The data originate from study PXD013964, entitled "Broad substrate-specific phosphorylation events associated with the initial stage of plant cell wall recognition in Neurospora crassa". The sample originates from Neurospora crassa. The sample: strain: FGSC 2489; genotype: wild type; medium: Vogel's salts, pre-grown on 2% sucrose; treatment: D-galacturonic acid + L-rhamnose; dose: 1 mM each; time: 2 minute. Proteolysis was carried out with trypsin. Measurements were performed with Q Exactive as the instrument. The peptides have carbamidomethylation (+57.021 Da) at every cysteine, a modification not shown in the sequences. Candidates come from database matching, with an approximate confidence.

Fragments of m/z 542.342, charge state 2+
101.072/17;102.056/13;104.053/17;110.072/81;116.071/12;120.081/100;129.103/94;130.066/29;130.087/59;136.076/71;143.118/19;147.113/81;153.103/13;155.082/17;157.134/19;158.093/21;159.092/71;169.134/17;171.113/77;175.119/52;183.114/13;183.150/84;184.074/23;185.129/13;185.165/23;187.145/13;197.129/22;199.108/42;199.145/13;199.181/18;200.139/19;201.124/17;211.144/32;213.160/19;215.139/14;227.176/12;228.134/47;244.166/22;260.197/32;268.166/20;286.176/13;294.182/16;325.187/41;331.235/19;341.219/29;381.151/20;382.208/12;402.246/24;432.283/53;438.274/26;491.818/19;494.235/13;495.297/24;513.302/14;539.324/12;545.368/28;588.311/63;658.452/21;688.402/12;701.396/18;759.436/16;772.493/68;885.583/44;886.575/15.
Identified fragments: y1 +K (147.11), y2 +I (260.20), y3 +A (331.24), y4 +T (432.28), y5 +I (545.37), y6 +L (658.45), y7 +N (772.49), y8 +L (885.58), y9++ +P (491.82), b2 +TP (199.11), b5 +LNL (539.32), y1-H2O (129.10), y1-NH3 (130.09), b3-H2O (294.18), a2 (171.11), int. ITA-H2O (268.17), int. ITA (286.18), int. PLN (325.19), int. LNL (341.22), int. PLNL (438.27)
Plausible peptides:
* TPLNLITAIK | firm
Modifications: none
Chemical formula: C50H90N12O14
Calculated monoisotopic mass: 1082.6699 Da
Bond coverage: 9 of 9
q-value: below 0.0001
Precursor neutral mass: 1082.669 Da
Order taken from the database: none